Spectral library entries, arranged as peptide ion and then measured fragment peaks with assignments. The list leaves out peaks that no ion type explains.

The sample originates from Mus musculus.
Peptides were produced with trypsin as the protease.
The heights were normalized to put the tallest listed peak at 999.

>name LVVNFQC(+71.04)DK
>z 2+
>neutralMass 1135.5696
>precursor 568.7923
101.071:78 immonium Q
120.081:233 immonium F
129.102:345 y1-H2O
130.086:98 y1-NH3
147.113:151 y1
185.165:999 a2
186.123:42 int. VN-CO
213.160:609 b2
214.119:134 int. VN
262.142:45 y2
276.134:53 int. FQ
312.226:44 b3
361.188:71 int. VNF
390.176:38 int. NFQ
436.186:310 y3
546.228:80 y4-H2O
547.217:110 y4-NH3
564.245:137 y4
711.311:323 y5
808.326:93 y6-NH3
825.353:469 y6
907.396:56 y7-NH3
924.423:731 y7
1023.497:103 y8
Confidence: 90%

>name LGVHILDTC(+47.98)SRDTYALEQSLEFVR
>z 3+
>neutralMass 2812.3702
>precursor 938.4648
110.072:209 immonium H
120.081:248 immonium F
136.076:311 immonium Y
175.119:341 y1
243.134:84 int. LE
251.150:87 int. HI
265.119:114 int. TY
272.134:136 int. RD
274.187:92 y2
294.156:81 int. GVH
359.170:129 int. SRD
379.245:169 a4
407.240:501 b4
421.255:258 y3
492.329:198 a5
510.164:92 int. C(+47.98)SRD
520.324:594 b5
550.298:249 y4
633.407:356 b6
663.383:176 y5
679.821:236 b12²⁺
721.338:435 b13-H2O²⁺
730.340:197 b13²⁺
748.435:265 b7
750.415:411 y6
831.470:105 b8-H2O
838.385:89 b15-H2O²⁺
847.400:152 b15²⁺
849.485:346 b8
854.931:81 y14-H2O²⁺
855.430:111 y14-NH3²⁺
863.940:796 y14²⁺
878.472:608 y7
898.456:174 y15-H2O²⁺
907.457:999 y15²⁺
1007.513:783 y8
1087.510:85 b10
1120.598:642 y9
1191.637:742 y10
1354.702:341 y11
1455.745:144 y12
1570.766:244 y13
Confidence: 90%

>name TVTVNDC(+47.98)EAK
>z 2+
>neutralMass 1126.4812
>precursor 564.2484
102.056:49 immonium E
129.102:463 y1-H2O
130.086:243 y1-NH3
147.113:305 y1
173.128:999 a2
183.113:62 b2-H2O
200.140:221 y2-H2O
201.122:254 b2
218.150:325 y2
284.159:71 b3-H2O
329.181:68 y3-H2O
347.192:105 y3
498.184:53 y4
613.211:51 y5
710.228:52 y6-NH3
727.249:109 y6
Confidence: 90%